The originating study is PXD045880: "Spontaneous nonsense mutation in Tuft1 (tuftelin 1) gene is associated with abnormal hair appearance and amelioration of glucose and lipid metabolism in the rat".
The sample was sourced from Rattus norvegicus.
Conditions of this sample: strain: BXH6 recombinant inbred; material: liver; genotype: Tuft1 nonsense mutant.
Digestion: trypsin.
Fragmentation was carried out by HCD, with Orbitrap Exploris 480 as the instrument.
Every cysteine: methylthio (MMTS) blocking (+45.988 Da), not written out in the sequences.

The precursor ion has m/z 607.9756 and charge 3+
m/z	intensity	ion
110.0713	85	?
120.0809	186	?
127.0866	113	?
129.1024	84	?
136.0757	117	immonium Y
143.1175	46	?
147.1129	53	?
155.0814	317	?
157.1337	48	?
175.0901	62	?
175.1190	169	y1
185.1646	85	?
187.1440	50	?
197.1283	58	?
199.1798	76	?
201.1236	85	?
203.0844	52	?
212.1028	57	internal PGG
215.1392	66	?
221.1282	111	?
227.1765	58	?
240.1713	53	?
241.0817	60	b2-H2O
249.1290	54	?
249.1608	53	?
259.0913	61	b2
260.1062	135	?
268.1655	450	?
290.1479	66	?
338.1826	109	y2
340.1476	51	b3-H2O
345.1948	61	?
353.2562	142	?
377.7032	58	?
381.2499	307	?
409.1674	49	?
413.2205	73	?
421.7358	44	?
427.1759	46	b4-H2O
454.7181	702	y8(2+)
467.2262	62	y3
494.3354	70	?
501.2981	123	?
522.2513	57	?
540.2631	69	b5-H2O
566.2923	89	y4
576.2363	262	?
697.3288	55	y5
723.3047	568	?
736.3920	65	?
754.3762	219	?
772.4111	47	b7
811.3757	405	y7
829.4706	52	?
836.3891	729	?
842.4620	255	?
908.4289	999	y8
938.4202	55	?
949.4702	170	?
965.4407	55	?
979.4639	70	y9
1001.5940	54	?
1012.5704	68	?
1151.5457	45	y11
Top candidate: EEVSLLTAAPGGMVEYR (confidence 0.99)
Molecular formula: C79H128N20O27S
Mass error: +3.9 ppm
Matched intensity: 35%
Backbone bonds with an ion: 11 of 16
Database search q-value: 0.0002
Protein: Aldehyde oxidase 3 (Aox3, Q5QE80)
Position in protein: 498-514
Organism: Rattus norvegicus
Observed mass: 1820.905 Da
Order not shown by the fragments: V3-L6